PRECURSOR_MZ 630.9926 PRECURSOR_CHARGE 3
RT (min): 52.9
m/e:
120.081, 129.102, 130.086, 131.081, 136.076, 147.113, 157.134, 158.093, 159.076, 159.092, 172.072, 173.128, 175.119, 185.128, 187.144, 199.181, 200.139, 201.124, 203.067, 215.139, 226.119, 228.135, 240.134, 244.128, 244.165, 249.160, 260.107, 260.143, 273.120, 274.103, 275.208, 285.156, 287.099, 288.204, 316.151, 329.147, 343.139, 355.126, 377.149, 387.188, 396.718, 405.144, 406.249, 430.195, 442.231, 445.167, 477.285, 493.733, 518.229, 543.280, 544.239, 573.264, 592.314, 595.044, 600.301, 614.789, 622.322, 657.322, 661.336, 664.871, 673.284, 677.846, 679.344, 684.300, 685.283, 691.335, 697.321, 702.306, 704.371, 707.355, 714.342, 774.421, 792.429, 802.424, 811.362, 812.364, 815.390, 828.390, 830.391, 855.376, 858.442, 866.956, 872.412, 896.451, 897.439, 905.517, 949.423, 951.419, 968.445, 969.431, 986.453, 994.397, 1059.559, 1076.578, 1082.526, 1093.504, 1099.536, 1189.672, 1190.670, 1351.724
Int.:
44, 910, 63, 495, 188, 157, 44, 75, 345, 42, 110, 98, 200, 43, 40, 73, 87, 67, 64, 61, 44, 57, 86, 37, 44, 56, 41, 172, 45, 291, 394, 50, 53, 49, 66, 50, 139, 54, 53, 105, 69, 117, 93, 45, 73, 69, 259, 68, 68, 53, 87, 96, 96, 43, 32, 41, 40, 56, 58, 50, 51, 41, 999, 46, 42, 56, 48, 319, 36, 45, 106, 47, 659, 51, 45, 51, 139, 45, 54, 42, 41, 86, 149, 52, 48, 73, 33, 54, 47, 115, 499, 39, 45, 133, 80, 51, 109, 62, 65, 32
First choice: SANGDKEIGNIISDAMKK (secure, 99%)
Modifications: none | Molecular formula: C78H135N23O29S | Error: +2.3 ppm | Explained intensity: 75% | Bonds covered: 15 of 17 | From protein: 60 kDa heat shock protein, mitochondrial (HSPD1, P10809) | Taxon: Homo sapiens | Residues whose order the peaks leave open: S1-A2, G4-D5
Ions assigned: 129.102 y1-H2O, 130.086 y1-NH3, 131.081 a2, 147.113 y1, 159.076 b2, 172.072 int. NG, 173.128 int. IS-CO, 200.139 int. NI-CO, 201.124 int. IS, 203.067 int. SD, 228.135 int. NI, 244.128 int. DK, 260.143 int. MK, 273.120 b3, 274.103 int. SDA, 275.208 y2, 285.156 int. IGN, 287.099 int. NGD, 316.151 int. ISD, 343.139 b7-NH3++, 387.188 int. ISDA, 396.718 y7++, 405.144 int. SDAM, 406.249 y3, 430.195 int. GDKE, 445.167 b5, 477.285 y4, 493.733 b10++, 573.264 b6, 592.314 y5, 661.336 y6-H2O, 679.344 y6, 684.300 b7-H2O, 685.283 b7-NH3, 702.306 b7, 774.421 y7-H2O, 792.429 y7, 815.390 b8, 858.442 y16-NH3++, 866.956 y16++, 872.412 b9, 905.517 y8, 968.445 b10-H2O, 969.431 b10-NH3, 986.453 b10, 1059.559 y10-NH3, 1076.578 y10, 1099.536 b11, 1189.672 y11, 1190.670 y11 M+1

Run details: Species: Homo sapiens. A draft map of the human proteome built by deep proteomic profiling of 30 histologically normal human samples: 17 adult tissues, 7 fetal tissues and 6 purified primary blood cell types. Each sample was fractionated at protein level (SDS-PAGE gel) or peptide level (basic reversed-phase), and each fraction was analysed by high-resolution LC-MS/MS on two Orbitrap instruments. Recorded for this sample: clinical group: histologically normal; time: fetal; material: ovary; extract: basic reversed-phase peptide fractionation; method: basic reversed-phase fractionation, LTQ Orbitrap Elite; fraction: 24. Fragmented using HCD.